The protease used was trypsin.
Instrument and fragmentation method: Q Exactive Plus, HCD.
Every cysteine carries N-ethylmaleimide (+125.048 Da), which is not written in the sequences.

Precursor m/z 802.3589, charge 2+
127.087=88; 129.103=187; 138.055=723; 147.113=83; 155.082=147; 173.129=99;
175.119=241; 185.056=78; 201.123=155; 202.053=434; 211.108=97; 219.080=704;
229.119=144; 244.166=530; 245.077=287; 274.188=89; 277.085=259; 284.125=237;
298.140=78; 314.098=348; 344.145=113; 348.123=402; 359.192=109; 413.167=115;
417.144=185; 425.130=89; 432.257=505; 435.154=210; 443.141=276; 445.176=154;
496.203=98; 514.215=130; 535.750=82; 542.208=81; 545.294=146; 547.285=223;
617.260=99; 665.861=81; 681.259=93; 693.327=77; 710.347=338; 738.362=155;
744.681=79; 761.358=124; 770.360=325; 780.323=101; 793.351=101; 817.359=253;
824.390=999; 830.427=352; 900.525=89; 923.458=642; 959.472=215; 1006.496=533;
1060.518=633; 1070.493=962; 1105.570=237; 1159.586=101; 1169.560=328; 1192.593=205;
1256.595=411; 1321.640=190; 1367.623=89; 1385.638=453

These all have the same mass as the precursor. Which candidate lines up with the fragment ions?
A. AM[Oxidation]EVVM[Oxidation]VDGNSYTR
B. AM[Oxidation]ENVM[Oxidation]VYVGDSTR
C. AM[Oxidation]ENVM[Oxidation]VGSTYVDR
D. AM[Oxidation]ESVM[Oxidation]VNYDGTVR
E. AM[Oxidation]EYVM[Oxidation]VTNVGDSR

D, namely AM[Oxidation]ESVM[Oxidation]VNYDGTVR. Ion matches (b and y): 6 for A, 6 for B, 6 for C, 18 for D and 6 for E.

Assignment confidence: 99%
Fragment annotation: 824.390 y7, 1070.493 y9, 219.080 b2, 923.458 y8, 1006.496 y9-64, 432.257 y4, 1385.638 y12, 1256.595 y11, 348.123 b3, 710.347 y6, 1169.560 y10, 770.360 prec-64(2+), 277.085 internal M[Oxidation]E, 175.119 y1, 284.125 b3-64, 1105.570 y10-64, 547.285 y5, 435.154 b4, 1192.593 y11-64, 1321.640 y12-64, 417.144 b4-18, 201.123 internal TV, 155.082 b2-64, 793.351 prec-18(2+), 780.323 b7, 617.260 b6-64, 173.129 internal TV-28, 681.259 b6, 274.188 y2, 1367.623 y12-18, 535.750 y9(2+), 693.327 y12(2+)